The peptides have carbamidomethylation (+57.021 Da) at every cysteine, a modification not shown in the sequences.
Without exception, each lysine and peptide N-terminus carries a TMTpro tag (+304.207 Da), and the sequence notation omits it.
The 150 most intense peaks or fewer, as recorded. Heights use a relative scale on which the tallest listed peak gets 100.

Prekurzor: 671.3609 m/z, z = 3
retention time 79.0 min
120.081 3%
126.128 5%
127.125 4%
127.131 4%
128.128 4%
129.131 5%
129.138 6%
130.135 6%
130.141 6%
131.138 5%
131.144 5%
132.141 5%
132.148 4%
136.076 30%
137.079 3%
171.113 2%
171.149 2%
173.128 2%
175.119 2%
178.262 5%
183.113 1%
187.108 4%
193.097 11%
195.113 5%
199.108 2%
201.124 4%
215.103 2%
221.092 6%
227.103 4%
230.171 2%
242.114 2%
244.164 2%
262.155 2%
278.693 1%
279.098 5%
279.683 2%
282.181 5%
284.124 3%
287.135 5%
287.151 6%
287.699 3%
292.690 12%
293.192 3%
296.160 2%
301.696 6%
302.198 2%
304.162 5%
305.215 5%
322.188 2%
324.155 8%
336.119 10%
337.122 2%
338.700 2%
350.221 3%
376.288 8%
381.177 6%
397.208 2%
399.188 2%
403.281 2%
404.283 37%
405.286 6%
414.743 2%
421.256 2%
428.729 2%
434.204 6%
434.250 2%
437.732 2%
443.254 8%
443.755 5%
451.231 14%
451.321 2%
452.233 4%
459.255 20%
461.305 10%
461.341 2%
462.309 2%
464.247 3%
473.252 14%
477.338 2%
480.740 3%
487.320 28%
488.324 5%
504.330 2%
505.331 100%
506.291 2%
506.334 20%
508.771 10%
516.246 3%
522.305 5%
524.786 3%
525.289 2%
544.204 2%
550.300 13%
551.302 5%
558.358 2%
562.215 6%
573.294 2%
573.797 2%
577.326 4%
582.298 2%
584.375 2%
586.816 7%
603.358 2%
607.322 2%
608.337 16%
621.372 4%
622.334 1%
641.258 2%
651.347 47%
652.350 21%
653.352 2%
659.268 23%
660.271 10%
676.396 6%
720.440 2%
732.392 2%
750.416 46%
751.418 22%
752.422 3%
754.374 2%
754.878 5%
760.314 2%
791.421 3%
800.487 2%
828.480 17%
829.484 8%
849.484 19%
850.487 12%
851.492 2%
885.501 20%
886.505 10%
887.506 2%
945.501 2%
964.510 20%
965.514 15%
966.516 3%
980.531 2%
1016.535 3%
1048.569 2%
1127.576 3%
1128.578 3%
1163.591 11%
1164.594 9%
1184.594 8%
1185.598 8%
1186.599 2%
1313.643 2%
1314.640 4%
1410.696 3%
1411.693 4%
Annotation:
120.081,imm. F
126.128,tag reporter
127.125,tag reporter
127.131,tag reporter
128.128,tag reporter
129.131,tag reporter
129.138,tag reporter
130.135,tag reporter
130.141,tag reporter
131.138,tag reporter
131.144,tag reporter
132.141,tag reporter
132.148,tag reporter
136.076,imm. Y
137.079,imm. Y M+1
171.113,internal-TP-CO
173.128,internal-VT-CO
183.113,internal-VT-H2O
187.108,internal-DV-CO
193.097,internal-GY-CO
195.113,internal-PP
199.108,internal-TP
201.124,internal-VT
215.103,internal-DV
221.092,internal-GY
227.103,internal-PE
279.098,internal-YD
284.124,internal-PEG
287.135,y2-NH3
296.160,internal-TPP
304.162,y2
305.215,cleaved tag
324.155,internal-PPE
336.119,internal-GYD
337.122,internal-GYD M+1
376.288,a1
381.177,internal-PPEG
404.283,b1
405.286,b1 M+1
434.204,y3-NH3
451.231,y3
452.233,y3 M+1
477.338,a2
487.320,b2-H2O
488.324,b2-H2O M+1
505.331,b2
506.334,b2 M+1
550.300,y4
551.302,y4 M+1
562.215,internal-PEGYD
584.375,b3-H2O
651.347,y5
652.350,y5 M+1
653.352,y5 M+2
659.268,internal-PPEGYD
660.271,internal-PPEGYD M+1
750.416,y6
751.418,y6 M+1
752.422,y6 M+2
754.374,y13^2+
800.487,a5
828.480,b5
829.484,b5 M+1
849.484,y7
850.487,y7 M+1
851.492,y7 M+2
885.501,b6
886.505,b6 M+1
887.506,b6 M+2
964.510,y8
965.514,y8 M+1
966.516,y8 M+2
1048.569,b7
1127.576,y9
1128.578,y9 M+1
1163.591,b8
1164.594,b8 M+1
1184.594,y10
1185.598,y10 M+1
1186.599,y10 M+2
1313.643,y11
1410.696,y12
1411.693,y12 M+1
Proposed peptide: VTPPEGYDVVTVFRE
How sure: almost certain
Modifications: only the fixed ones
Molecular formula: C86[13C]7H143N19[15N]2O28
Calculated mass: 2011.0587 Da
Mass error: +1.1 ppm
Backbone bonds with an ion: 13 of 14
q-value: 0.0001
Protein's organism: Mus musculus
Observed mass: 2011.061 Da
Order not shown by the fragments: R14-E15

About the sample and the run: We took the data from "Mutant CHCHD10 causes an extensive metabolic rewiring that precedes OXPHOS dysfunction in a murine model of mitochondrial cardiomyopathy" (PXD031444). Sample from Mus musculus. Conditions of this sample: material: heart. The digestion used trypsin. Run on Orbitrap Fusion Lumos, fragmented with HCD.